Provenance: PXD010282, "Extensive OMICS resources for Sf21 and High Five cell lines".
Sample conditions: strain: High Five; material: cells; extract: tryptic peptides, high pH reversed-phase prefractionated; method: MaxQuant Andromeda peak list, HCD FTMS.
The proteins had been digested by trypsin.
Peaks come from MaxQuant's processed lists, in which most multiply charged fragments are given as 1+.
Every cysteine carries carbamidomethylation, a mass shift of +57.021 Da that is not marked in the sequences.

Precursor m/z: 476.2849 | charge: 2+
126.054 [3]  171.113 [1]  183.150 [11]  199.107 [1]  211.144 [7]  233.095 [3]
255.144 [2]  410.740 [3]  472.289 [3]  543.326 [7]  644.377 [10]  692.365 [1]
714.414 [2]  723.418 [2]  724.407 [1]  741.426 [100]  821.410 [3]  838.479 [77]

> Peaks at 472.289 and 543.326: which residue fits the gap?
The gap amounts to 71.037; the matching residue is alanine (A) at residue mass 71.037.

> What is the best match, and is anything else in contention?
IPPTASLPR
Certainty: 99%

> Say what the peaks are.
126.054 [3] [unknown]  171.113 [1] [int. PT-CO]  183.150 [11] [a2]  199.107 [1] [int. PT]  211.144 [7] [b2]  233.095 [3] [unknown]
255.144 [2] [y2-NH3]  410.740 [3] [y8-H2O++]  472.289 [3] [y4]  543.326 [7] [y5]  644.377 [10] [y6]  692.365 [1] [unknown]
714.414 [2] [unknown]  723.418 [2] [y7-H2O]  724.407 [1] [unknown]  741.426 [100] [y7]  821.410 [3] [unknown]  838.479 [77] [y8]

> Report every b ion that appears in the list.
b2.

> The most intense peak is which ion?
m/z 741.426 represents y7, namely the last 7 residues (PTASLPR), charge 1+.

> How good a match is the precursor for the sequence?
A theoretical m/z of 476.2847 puts the error at +0.3 ppm.

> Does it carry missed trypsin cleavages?
Missed cleavages: none.